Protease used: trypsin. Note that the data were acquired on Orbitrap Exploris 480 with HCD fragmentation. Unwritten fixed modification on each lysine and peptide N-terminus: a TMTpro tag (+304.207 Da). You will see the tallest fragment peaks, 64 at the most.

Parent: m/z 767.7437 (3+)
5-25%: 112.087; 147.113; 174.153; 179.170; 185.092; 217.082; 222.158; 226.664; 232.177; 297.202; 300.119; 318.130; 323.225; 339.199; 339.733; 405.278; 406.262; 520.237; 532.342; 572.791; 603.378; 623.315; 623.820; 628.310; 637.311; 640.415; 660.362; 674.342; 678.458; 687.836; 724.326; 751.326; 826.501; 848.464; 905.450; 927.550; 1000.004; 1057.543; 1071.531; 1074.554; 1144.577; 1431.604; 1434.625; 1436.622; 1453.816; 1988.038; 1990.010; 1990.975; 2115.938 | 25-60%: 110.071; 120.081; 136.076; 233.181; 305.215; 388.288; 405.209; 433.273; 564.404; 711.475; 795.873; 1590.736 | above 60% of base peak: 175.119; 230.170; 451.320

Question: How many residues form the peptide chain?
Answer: Number of residues: 15.

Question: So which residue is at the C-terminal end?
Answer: Residue: lysine (K).

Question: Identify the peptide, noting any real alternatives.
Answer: TRDMGGYSTTTDFIK [very high]

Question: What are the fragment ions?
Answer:
112.087 imm R-17
120.081 imm F
136.076 imm Y
300.119 int(TTD-18)
305.215 tag ion
318.130 int(TTD)
339.199 b_3(2+)
406.262 b_1
451.320 y_1
564.404 y_2
628.310 b_9-18(2+)
637.311 b_9(2+)
660.362 b_3-17
687.836 b_10(2+)
711.475 y_3
795.873 b_12(2+)
826.501 y_4
905.450 b_6-17
927.550 y_5
1590.736 b_12

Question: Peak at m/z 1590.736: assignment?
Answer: Assignment for m/z 1590.736: b_12, i.e. the first 12 residues (TRDMGGYSTTTD), charge 1+.

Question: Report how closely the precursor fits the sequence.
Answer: The m/z calculates to 767.7395, so the error is +5.4 ppm.